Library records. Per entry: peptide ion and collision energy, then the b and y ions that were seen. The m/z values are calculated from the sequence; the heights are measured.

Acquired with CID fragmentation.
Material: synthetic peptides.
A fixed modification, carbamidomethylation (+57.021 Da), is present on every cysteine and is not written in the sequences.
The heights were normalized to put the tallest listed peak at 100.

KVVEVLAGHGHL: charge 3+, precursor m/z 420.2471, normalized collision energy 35
(933.552,4) b9+
(932.495,5) y9+
(803.452,7) y8+
(796.493,3) b8+
(739.471,5) b7+
(704.384,17) y7+
(668.434,31) b6+
(591.300,79) y6+
(565.819,98) y11++
(564.320,100) b11++
(555.350,77) b5+
(520.263,67) y5+
(516.285,88) y10++
(495.790,2) b10++
(467.279,15) b9++
(466.751,12) y9++
(463.241,16) y4+
(456.282,6) b4+
(402.230,30) y8++
(398.750,7) b8++
(370.239,14) b7++
(352.696,17) y7++
(334.721,9) b6++
(327.239,7) b3+
(326.182,20) y3+
(296.154,43) y6++
(278.179,1) b5++
(269.161,5) y2+
(260.635,20) y5++
(232.124,16) y4++
(228.171,5) b2+
(132.102,8) y1+

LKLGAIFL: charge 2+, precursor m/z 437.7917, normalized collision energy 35
(761.492,9) y7+
(743.481,76) b7+
(633.397,100) y6+
(596.413,68) b6+
(520.313,5) y5+
(483.329,19) b5+
(463.292,4) y4+
(412.292,5) b4+
(392.254,14) y3+
(381.250,2) y7++
(372.244,21) b7++
(355.270,13) b3+
(279.170,71) y2+
(242.186,56) b2+
(132.102,11) y1+

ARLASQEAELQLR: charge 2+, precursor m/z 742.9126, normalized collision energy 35
(1310.706,24) b12+
(1257.680,42) y11+
(1197.622,30) b11+
(1144.596,33) y10+
(1073.559,42) y9+
(1069.564,24) b10+
(986.527,18) y8+
(956.480,100) b9+
(858.468,27) y7+
(827.437,16) b8+
(756.400,40) b7+
(729.425,68) y6+
(707.394,6) y12++
(658.388,16) y5+
(655.857,2) b12++
(629.344,2) y11++
(627.357,13) b6+
(599.315,4) b11++
(572.801,2) y10++
(537.283,2) y9++
(535.285,3) b10++
(529.346,90) y4+
(499.299,6) b5+
(478.743,6) b9++
(416.262,9) y3+
(414.222,1) b8++
(412.267,8) b4+
(365.216,2) y6++
(341.230,4) b3+
(314.182,1) b6++
(288.203,5) y2+
(228.146,7) b2+

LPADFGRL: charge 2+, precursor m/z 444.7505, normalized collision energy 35
(775.410,6) y7+
(757.399,3) b7+
(678.357,21) y6+
(607.320,7) y5+
(601.298,5) b6+
(544.277,2) b5+
(492.293,7) y4+
(397.208,6) b4+
(388.208,100) y7++
(379.203,8) b7++
(345.224,4) y3+
(282.181,2) b3+
(211.144,6) b2+
(132.102,1) y1+

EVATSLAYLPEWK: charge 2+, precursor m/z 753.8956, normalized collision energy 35
(1360.678,4) b12+
(1278.673,6) y11+
(1207.636,4) y10+
(1174.599,3) b11+
(1106.588,8) y9+
(1019.556,11) y8+
(948.504,46) b9+
(906.472,33) y7+
(835.435,47) y6+
(689.374,3) y12++
(672.372,38) y5+
(639.840,3) y11++
(604.322,3) y10++
(601.319,8) b6+
(559.287,100) y4+
(488.235,11) b5+
(333.192,4) y2+

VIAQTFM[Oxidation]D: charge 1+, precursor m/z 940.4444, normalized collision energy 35
(841.376,4) y7+
(807.407,40) b7+
(728.292,100) y6+
(660.372,47) b6+
(657.255,43) y5+
(529.196,48) y4+
(513.303,19) b5+
(428.149,22) y3+
(412.255,6) b4+
(284.197,2) b3+
(281.080,8) y2+

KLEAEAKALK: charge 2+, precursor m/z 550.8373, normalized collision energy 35
(972.572,17) y9+
(954.562,100) b9+
(859.488,40) y8+
(841.478,60) b8+
(770.441,5) b7+
(730.446,7) y7+
(659.409,7) y6+
(642.346,7) b6+
(571.309,7) b5+
(530.366,7) y5+
(486.790,55) y9++
(477.785,79) b9++
(442.266,12) b4+
(430.248,12) y8++
(421.243,7) b8++
(385.724,21) b7++
(371.229,7) b3+
(330.208,2) y6++
(260.197,31) y2+
(242.186,12) b2+

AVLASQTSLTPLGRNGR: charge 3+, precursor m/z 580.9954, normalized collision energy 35
(871.488,2) b9+
(785.937,95) y15++
(755.423,5) b15++
(729.395,100) y14++
(693.876,87) y13++
(671.372,2) b7+
(650.360,16) y12++
(586.331,7) y11++
(570.325,3) b6+
(559.306,2) y5+
(535.807,12) y10++
(492.291,6) y9++
(442.266,4) b5+
(385.225,8) y7++
(355.234,9) b4+
(284.197,11) b3+
(171.113,5) b2+